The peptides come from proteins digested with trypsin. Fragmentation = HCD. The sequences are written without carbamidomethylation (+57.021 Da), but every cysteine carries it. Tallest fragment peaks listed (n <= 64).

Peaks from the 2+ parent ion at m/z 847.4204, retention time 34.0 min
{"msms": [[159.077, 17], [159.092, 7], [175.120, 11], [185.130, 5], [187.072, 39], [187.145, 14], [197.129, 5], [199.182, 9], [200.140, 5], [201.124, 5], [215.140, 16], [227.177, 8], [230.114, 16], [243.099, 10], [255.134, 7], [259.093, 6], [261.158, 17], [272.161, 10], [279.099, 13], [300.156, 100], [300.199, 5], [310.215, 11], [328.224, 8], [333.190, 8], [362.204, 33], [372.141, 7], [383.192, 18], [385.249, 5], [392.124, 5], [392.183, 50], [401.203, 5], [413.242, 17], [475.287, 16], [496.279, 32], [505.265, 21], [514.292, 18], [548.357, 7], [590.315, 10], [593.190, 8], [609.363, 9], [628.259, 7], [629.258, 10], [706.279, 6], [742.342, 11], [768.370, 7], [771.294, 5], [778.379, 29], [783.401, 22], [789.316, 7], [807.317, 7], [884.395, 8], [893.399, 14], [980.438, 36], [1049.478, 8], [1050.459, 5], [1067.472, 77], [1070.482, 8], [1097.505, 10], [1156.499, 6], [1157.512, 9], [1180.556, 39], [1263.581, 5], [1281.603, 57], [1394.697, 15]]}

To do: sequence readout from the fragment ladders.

Precursor m/z 847.4204 at 2+ works out to 1692.826 Da neutral mass.

The y series is read from the C-terminus and starts from water plus a proton (19.018):
y2 261.158: +242.140 = a gap, perhaps E + L/I, or K + N
y3 362.204: +101.046 = T
y4 475.287: +113.083 = L/I
y5 590.315: +115.028 = D
y7 778.379: +188.064 = a gap, perhaps G + M, or S + T
y8 893.399: +115.020 = D
y9 980.438: +87.039 = S
y10 1067.472: +87.034 = S
y11 1180.556: +113.084 = L/I
y12 1281.603: +101.047 = T
y13 1394.697: +113.094 = L/I
Intact peptide (MH+) less the final y ion: 299.14 = residues not identified by this step

Series: b; read from: N-terminus; start: a proton (1.007):
b ion 187.072: +186.065 = a gap, perhaps W, or A + D, or E + G
b ion 300.156: +113.084 = L/I
b ion 413.242: +113.086 = L/I
b ion 514.292: +101.050 = T

That gives <gap 186.065>LLTLSSD<gap 188.064>DLT<gap 242.140>; these steps do not settle the rest. I and L are not distinguished.

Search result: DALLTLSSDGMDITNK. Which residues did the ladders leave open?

- DA: calculated 186.064, observed 186.065
- GM: calculated 188.062, observed 188.064
- NK: calculated 242.138, observed 242.140
Its calculated mass is 1692.824 Da, and the precursor gives 1692.826.

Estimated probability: 99%
Assignments:
b3: 300.156
y10: 1067.472
y12: 1281.603
b2: 187.072
y11: 1180.556
y9: 980.438
y3: 362.204
b5-H2O: 496.279
y7: 778.379
b5: 514.292
y2: 261.158
b4: 413.242
a2: 159.077
y4: 475.287
internal LT: 215.140
y13: 1394.697
y8: 893.399
internal LT-CO: 187.145
internal LLT-H2O: 310.215
y5: 590.315
a3: 272.161
b6-H2O: 609.363
internal LL-CO: 199.182
internal LLT: 328.224
internal LL: 227.177
y12-H2O: 1263.581
a4: 385.249
internal LT-H2O: 197.129
internal LS: 201.124
internal AL: 185.130